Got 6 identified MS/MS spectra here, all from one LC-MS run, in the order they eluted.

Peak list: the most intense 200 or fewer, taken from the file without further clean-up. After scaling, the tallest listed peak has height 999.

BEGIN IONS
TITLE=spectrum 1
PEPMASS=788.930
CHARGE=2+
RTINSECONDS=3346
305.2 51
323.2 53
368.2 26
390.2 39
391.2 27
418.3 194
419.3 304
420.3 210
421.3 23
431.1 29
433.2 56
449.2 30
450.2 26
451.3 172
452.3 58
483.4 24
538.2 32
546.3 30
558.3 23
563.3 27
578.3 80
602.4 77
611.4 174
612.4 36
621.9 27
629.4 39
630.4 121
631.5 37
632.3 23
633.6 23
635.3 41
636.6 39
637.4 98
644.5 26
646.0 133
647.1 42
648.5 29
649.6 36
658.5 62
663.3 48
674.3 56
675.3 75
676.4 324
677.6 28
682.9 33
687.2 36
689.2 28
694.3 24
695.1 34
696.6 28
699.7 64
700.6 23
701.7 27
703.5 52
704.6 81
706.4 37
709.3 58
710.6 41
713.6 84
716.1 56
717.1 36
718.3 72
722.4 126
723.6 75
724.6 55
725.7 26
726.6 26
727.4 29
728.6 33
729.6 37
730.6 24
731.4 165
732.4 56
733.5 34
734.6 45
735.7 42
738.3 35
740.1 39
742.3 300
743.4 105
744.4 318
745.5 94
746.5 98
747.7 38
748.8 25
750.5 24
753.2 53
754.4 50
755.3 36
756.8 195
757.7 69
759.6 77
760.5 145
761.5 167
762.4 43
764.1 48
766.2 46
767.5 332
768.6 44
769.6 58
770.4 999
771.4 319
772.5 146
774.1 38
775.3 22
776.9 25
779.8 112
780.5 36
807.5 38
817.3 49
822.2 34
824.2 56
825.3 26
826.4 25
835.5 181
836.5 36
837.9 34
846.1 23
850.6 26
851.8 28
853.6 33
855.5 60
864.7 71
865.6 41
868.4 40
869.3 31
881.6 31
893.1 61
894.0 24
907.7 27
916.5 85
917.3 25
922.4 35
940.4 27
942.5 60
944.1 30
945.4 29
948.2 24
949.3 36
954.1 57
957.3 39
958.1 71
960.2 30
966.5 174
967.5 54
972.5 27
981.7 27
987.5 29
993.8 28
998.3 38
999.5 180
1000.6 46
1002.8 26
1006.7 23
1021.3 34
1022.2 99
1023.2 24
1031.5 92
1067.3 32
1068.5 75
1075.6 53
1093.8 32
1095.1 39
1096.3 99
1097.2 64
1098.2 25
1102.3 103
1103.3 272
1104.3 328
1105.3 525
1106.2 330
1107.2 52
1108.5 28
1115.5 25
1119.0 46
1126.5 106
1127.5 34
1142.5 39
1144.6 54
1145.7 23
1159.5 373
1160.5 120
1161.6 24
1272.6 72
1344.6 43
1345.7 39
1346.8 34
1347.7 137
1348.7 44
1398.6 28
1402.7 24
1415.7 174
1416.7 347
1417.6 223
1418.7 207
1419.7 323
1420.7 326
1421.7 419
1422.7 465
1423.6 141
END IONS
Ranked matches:
* (+304.21)-LC(+57.02)GSIMC(+57.02)K(+304.21) (90%)
Source protein: Rabenosyn-5 (RBSN, Q9H1K0)
Ion assignments: 1159.5 -> y7 | 742.3 -> y3 | 418.3 -> b1 | 835.5 -> b5 | 999.5 -> y6 | 966.5 -> b6 | 611.4 -> y2 | 451.3 -> y1 | 722.4 -> b4 | 1160.5 -> y7 isotope | 779.8 -> p-H2O++ | 1126.5 -> b7 | 743.4 -> y3 isotope | 578.3 -> b2 | 723.6 -> b4 isotope | 855.5 -> y4 | 942.5 -> y5 | 452.3 -> y1 isotope | 967.5 -> b6 isotope | 1000.6 -> y6 isotope | 635.3 -> b3 | 390.2 -> a1 | 836.5 -> b5 isotope | 612.4 -> y2 isotope | 1127.5 -> b7 isotope | 1108.5 -> b7-H2O

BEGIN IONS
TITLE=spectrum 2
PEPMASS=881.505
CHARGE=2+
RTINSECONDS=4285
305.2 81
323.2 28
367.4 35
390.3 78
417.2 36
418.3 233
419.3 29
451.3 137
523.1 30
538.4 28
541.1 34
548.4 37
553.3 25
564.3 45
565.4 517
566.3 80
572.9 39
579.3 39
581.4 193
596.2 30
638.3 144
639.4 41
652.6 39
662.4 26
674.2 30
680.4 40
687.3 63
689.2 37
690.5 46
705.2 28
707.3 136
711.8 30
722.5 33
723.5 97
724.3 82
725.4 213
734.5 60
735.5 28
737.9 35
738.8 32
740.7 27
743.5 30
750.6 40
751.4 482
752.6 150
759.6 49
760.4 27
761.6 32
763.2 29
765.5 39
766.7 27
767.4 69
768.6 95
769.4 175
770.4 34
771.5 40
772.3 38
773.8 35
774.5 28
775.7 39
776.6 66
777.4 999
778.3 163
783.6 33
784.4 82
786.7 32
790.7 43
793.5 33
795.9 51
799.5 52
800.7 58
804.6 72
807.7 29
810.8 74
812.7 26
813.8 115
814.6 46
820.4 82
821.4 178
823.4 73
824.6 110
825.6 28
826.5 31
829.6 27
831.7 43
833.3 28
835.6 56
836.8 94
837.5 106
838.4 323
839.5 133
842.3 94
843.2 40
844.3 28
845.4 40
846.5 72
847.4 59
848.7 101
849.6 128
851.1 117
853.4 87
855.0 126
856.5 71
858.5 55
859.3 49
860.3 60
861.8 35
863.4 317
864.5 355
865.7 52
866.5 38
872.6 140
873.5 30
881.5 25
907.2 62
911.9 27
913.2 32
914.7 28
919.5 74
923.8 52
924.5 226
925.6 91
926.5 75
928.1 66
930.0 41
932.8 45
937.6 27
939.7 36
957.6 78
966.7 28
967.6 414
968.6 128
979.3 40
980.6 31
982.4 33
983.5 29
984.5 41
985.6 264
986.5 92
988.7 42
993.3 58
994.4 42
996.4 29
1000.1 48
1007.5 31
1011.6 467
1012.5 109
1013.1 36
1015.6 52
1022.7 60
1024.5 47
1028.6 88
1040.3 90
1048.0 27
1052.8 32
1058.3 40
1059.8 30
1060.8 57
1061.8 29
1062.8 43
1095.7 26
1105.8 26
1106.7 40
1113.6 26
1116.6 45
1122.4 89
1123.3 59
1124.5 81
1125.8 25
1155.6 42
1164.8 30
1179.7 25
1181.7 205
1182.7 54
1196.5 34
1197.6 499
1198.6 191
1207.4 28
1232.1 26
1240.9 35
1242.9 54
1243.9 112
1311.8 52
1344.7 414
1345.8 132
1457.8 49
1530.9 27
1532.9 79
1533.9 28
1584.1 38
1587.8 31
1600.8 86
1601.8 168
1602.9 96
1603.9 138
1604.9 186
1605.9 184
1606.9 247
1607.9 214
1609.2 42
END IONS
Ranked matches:
* (+304.21)-IYGISFPDNK(+304.21) (99%)
Source protein: Threonine--tRNA ligase 2, cytoplasmic (TARS3, A2RTX5)
Ion assignments: 777.4 -> y4 | 565.4 -> y2 | 1197.6 -> b8 | 751.4 -> b4 | 1011.6 -> y6 | 1344.7 -> y9 | 967.6 -> b6-H2O | 838.4 -> b5 | 985.6 -> b6 | 418.3 -> b1 | 924.5 -> y5 | 1181.7 -> y8 | 581.4 -> b2 | 1198.6 -> b8 isotope | 778.3 -> y4 isotope | 752.6 -> b4 isotope | 638.3 -> b3 | 872.6 -> p-H2O++ | 451.3 -> y1 | 839.5 -> b5 isotope | 1345.8 -> y9 isotope | 968.6 -> b6-H2O isotope | 1012.5 -> y6 isotope | 723.5 -> a4 | 986.5 -> b6 isotope | 925.6 -> y5 isotope | 820.4 -> b5-H2O | 1124.5 -> y7 | 566.3 -> y2 isotope | 390.3 -> a1 | 1182.7 -> y8 isotope | 639.4 -> b3 isotope | 680.4 -> y3 | 548.4 -> y2-NH3 | 419.3 -> b1 isotope | 1179.7 -> b8-H2O

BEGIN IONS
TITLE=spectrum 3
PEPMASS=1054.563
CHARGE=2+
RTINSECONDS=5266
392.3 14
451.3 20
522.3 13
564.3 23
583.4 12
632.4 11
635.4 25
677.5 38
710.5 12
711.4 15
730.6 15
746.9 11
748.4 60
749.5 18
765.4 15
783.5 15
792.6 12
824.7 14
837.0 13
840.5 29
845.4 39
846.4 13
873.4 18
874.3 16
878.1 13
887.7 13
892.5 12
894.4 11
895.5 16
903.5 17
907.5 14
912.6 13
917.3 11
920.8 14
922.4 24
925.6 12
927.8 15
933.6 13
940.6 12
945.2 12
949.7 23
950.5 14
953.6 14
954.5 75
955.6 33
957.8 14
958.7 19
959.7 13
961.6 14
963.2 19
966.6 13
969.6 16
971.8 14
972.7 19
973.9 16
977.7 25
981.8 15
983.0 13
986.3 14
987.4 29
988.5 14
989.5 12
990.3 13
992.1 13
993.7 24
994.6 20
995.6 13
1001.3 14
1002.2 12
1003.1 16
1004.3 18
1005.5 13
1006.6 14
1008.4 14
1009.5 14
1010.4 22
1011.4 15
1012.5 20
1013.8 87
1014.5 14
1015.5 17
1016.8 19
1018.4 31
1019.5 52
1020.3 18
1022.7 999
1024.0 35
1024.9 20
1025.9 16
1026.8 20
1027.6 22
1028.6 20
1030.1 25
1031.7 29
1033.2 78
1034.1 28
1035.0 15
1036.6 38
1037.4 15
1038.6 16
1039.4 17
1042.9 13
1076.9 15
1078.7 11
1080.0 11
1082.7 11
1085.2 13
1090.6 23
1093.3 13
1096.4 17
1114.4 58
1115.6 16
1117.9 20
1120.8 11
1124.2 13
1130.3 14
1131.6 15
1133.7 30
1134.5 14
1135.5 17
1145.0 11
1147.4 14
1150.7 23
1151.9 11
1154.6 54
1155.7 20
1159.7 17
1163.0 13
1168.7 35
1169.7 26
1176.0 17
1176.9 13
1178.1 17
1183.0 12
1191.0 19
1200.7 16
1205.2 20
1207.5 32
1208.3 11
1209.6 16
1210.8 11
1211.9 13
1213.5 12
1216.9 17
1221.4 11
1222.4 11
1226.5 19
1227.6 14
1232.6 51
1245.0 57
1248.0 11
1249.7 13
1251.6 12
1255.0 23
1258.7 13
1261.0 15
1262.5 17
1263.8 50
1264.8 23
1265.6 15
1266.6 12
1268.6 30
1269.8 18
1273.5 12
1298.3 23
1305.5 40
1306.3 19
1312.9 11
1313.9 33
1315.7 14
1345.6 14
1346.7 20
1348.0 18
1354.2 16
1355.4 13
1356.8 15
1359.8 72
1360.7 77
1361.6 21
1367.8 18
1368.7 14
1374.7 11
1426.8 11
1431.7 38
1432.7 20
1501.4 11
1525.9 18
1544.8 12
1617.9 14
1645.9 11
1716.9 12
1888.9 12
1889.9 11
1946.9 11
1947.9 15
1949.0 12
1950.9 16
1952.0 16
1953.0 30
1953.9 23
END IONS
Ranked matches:
* (+304.21)-SATIYNPVIYVFM(+15.99)NR (90%)
Ion assignments: 954.5 -> b6 | 1154.6 -> y9 | 1263.8 -> b9 | 845.4 -> y6 | 1431.7 -> y11 | 677.5 -> b4 | 955.6 -> b6 isotope | 1268.6 -> y10 | 1133.7 -> b8-NH3 | 840.5 -> b5 | 1150.7 -> b8 | 564.3 -> b3 | 1264.8 -> b9 isotope | 1432.7 -> y11 isotope | 1155.7 -> y9 isotope | 1269.8 -> y10 isotope | 1134.5 -> b8-NH3 isotope | 846.4 -> y6 isotope

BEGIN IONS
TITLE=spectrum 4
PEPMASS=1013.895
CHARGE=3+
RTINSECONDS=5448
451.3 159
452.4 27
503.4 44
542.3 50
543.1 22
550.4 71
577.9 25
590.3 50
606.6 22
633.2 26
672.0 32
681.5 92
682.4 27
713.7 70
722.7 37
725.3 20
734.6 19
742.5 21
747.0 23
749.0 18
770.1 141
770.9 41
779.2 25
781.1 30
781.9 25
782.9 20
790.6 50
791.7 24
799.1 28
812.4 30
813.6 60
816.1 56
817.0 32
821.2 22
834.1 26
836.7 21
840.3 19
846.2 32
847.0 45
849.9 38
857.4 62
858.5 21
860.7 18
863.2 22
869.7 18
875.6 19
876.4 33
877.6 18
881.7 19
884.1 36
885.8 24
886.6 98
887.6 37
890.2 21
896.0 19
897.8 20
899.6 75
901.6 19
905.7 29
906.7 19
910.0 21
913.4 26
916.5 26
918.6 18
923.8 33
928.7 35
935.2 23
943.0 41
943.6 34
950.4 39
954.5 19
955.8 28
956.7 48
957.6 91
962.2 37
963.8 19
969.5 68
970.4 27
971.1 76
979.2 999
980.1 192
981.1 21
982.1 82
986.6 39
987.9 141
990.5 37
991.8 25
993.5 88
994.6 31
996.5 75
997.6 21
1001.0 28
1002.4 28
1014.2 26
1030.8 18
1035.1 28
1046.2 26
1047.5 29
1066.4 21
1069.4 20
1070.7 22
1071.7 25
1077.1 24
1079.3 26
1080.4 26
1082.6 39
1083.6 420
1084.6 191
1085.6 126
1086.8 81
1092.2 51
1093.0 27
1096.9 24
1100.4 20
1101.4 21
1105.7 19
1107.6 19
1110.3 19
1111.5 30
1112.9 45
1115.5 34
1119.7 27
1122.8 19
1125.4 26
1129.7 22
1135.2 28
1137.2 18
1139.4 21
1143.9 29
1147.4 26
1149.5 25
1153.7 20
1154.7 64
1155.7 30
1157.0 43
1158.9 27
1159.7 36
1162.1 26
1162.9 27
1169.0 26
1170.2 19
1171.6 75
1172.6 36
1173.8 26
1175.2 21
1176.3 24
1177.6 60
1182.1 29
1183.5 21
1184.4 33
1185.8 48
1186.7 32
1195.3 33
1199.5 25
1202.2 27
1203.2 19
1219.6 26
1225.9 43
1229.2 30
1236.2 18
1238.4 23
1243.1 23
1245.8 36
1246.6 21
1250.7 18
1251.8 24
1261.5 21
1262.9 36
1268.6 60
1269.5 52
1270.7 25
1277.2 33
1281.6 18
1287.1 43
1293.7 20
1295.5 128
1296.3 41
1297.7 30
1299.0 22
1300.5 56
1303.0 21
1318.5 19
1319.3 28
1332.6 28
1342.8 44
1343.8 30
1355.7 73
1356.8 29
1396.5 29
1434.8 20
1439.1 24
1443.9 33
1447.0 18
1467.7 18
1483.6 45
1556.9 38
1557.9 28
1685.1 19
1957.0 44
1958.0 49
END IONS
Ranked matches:
* (+304.21)-VVSPGIDLSGLTLQSNAPSSMMVK(+304.21) (99%)
Source protein: Mothers against decapentaplegic homolog 4 (SMAD4, Q13485)
Ion assignments: 979.2 -> b17++ | 1083.6 -> y7 | 1084.6 -> y7 isotope | 451.3 -> y1 | 770.1 -> b13-H2O++ | 1295.5 -> b23++ | 886.6 -> b15++ | 681.5 -> y3 | 899.6 -> y5 | 1355.7 -> y10 | 550.4 -> y2 | 857.4 -> b6 | 1268.6 -> y9 | 1269.5 -> y9 isotope | 590.3 -> b3 | 1958.0 -> b17 isotope | 1957.0 -> b17 | 503.4 -> b2 | 1342.8 -> b11 | 1556.9 -> b13 | 1443.9 -> b12 | 812.4 -> y4 | 1343.8 -> b11 isotope | 1356.8 -> y10 isotope | 1557.9 -> b13 isotope | 452.4 -> y1 isotope | 682.4 -> y3 isotope | 858.5 -> b6 isotope

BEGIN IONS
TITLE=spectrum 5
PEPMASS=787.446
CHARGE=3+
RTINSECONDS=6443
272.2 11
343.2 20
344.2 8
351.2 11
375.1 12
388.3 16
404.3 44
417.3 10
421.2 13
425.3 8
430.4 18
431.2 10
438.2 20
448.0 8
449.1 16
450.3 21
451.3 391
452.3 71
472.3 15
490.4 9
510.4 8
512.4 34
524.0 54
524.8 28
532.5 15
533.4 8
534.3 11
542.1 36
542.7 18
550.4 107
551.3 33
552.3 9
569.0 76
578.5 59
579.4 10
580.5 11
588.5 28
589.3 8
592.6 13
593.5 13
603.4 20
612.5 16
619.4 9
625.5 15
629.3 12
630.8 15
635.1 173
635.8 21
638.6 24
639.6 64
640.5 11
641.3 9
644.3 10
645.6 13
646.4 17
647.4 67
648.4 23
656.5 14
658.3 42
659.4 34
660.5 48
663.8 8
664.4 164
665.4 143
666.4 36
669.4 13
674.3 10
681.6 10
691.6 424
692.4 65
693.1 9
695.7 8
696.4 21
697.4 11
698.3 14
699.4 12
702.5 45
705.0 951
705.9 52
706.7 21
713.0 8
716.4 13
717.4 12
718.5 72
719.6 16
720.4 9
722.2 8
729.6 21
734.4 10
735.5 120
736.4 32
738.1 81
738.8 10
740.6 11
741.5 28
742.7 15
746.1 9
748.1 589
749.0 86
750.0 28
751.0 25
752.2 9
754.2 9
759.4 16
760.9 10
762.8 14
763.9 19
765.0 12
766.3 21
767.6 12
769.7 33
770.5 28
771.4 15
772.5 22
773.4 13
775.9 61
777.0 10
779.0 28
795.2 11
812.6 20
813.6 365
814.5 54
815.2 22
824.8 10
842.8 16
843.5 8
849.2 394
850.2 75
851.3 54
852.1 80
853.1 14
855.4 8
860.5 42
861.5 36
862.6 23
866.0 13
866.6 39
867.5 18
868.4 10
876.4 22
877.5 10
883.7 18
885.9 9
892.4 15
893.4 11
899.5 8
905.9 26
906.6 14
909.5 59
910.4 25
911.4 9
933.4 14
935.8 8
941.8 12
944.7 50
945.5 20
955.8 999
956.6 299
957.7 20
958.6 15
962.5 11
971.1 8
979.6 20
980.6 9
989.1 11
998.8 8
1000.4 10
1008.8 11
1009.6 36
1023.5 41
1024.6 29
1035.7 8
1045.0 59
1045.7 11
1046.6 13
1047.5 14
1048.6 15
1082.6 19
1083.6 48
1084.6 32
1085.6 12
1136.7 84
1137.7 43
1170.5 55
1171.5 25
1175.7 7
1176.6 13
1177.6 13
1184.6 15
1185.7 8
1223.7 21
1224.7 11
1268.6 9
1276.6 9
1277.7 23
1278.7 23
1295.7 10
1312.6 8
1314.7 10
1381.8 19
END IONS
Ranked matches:
* (+304.21)-ALDYEQMLLLMANVK(+304.21) (90%)
Source protein: Syndetin (VPS50, Q96JG6)
Ion assignments: 955.8 -> b14++ | 748.1 -> b10++ | 691.6 -> b9++ | 849.2 -> b12++ | 451.3 -> y1 | 813.6 -> b11++ | 635.1 -> b8++ | 664.4 -> y3 | 735.5 -> y4 | 550.4 -> y2 | 452.3 -> y1 isotope | 866.6 -> y5 | 551.3 -> y2 isotope | 736.4 -> y4 isotope | 603.4 -> y8++ | 867.5 -> y5 isotope

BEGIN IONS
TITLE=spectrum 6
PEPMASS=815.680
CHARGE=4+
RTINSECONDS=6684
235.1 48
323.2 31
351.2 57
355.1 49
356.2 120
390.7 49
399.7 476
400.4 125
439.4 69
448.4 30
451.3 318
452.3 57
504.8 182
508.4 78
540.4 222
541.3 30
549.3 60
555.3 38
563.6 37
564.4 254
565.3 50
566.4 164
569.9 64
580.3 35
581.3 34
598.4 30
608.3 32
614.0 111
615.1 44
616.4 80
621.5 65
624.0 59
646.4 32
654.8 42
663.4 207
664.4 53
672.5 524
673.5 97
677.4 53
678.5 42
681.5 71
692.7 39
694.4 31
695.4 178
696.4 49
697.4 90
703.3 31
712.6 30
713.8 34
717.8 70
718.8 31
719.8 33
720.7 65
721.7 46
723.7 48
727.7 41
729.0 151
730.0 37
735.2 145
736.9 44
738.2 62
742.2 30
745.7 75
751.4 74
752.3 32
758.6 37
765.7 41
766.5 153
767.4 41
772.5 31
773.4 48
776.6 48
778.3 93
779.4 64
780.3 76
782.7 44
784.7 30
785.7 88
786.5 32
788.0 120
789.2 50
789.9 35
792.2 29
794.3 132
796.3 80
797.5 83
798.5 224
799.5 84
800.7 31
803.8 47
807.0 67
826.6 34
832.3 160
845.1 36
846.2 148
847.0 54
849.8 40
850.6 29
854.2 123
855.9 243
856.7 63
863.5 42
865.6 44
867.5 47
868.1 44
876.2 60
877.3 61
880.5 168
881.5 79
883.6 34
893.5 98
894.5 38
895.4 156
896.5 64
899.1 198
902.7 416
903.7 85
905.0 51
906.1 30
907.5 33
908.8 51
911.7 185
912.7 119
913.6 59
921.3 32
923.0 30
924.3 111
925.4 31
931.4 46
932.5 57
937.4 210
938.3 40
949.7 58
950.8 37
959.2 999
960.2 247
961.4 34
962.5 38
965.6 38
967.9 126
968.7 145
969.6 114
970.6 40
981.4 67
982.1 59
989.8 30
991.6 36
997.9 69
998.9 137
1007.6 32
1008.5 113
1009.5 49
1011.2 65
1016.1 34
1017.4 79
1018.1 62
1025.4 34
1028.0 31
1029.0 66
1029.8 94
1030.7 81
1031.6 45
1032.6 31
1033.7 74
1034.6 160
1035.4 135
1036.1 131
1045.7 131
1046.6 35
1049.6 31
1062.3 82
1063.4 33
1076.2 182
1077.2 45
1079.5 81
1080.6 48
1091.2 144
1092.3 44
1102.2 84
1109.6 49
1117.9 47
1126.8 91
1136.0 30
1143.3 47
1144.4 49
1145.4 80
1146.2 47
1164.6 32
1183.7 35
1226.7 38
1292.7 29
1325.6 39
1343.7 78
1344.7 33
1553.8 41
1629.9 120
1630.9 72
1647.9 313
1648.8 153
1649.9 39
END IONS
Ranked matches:
* (+304.21)-EDC(+57.02)SVLAFVLDHLLPHTQNAEDK(+304.21) (99%)
Source protein: E3 ubiquitin-protein ligase HUWE1 (HUWE1, Q7Z6Z7)
Ion assignments: 959.2 -> b14++ | 672.5 -> y9++ | 902.7 -> b13++ | 451.3 -> y1 | 855.9 -> b20+++ | 540.4 -> b7++ | 911.7 -> y13++ | 504.8 -> y6++ or b6++ | 1076.2 -> b16++ | 695.4 -> y3 | 880.5 -> y5 | 566.4 -> y2 | 832.3 -> b19+++ | 895.4 -> b5 | 766.5 -> y4 | 729.0 -> y10++ | 846.2 -> b12++ | 1091.2 -> y16++ | 794.3 -> b18+++ | 967.9 -> y14++ | 854.2 -> y12++ | 1008.5 -> y6 or b6 | 614.0 -> b8++ | 778.3 -> b4-H2O | 1126.8 -> y17++ or b17++ | 785.7 -> y11++ | 1079.5 -> b7 | 796.3 -> b4 | 881.5 -> y5 isotope | 1343.7 -> y9 | 896.5 -> b5 isotope | 452.3 -> y1 isotope | 677.4 -> y3-H2O | 1109.6 -> y7 | 696.4 -> y3 isotope | 1080.6 -> b7 isotope | 1553.8 -> b11 | 767.4 -> y4 isotope | 1226.7 -> b8 | 1344.7 -> y9 isotope

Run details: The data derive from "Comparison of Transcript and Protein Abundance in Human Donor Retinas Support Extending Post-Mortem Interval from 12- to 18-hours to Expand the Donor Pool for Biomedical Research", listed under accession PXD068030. The material is from Homo sapiens. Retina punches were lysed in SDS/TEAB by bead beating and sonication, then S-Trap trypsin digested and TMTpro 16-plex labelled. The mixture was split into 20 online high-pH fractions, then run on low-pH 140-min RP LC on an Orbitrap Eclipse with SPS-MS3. Sample details: material: retina (macular punch inferior to fovea); mixed in multiplex: post-mortem interval 12 h and 18 h, 7 donors; fraction: high pH fraction 33% acetonitrile. Proteins were cut into peptides with trypsin. Recorded with CID fragmentation (instrument: Orbitrap Eclipse). Fragment m/z values are accurate only to about 0.5.